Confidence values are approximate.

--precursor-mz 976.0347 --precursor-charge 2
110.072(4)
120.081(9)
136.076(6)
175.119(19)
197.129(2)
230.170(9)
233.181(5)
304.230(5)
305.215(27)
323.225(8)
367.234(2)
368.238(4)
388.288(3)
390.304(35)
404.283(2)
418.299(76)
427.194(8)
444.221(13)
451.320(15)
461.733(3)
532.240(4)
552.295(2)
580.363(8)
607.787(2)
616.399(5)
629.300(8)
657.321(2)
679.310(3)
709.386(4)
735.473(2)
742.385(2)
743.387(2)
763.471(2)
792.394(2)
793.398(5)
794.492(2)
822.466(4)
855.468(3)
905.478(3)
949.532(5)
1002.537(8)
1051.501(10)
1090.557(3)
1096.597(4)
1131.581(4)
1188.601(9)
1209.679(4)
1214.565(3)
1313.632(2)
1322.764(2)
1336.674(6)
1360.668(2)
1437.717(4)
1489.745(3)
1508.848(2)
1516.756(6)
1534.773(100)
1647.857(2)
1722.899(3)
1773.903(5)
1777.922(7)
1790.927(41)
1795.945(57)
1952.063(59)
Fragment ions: 120.081: Imm-F; 175.119: y1+; 305.215: intact tag; 390.304: a1+; 418.299: b1+; 427.194: y4-NH3+; 444.221: y4+; 532.240: PTFGE internal; 616.399: b3+; 629.300: y6+; 679.310: PTFGEF internal; 735.473: a4+; 742.385: y7+; 763.471: b4+; 855.468: y8+; 949.532: b6+; 1002.537: y9+; 1096.597: b7+; 1131.581: y10+; 1188.601: y11+; 1209.679: b8+; 1322.764: b9+; 1516.756: y14-NH3+
Possible identities:
* (+304.21)-LPTFGEFLIGQPGDR | 99%
Modifications: a TMTpro tag on the N-terminus; Formula: C84[13C]7H140N20[15N]2O25; Calculated monoisotopic mass: 1950.0536 Da; Matched intensity: 38%; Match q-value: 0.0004; Protein: Coiled-coil domain-containing protein 9 (CCDC9, A0A9F2WLY2); Residues: 115-129; Residues the ladder does not order: P2-T3, G10-Q11, P12-D14

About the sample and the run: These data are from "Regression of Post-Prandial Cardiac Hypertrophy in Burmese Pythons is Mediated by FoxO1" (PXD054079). Biological source: Python bivittatus. The sample: material: heart ventricle tissue; mixed: pooled feeding timepoints (TMT multiplex). The protease used was trypsin. Run on Q Exactive HF-X. Fragment peaks have been charge-reduced to 1+ wherever their charge could be determined.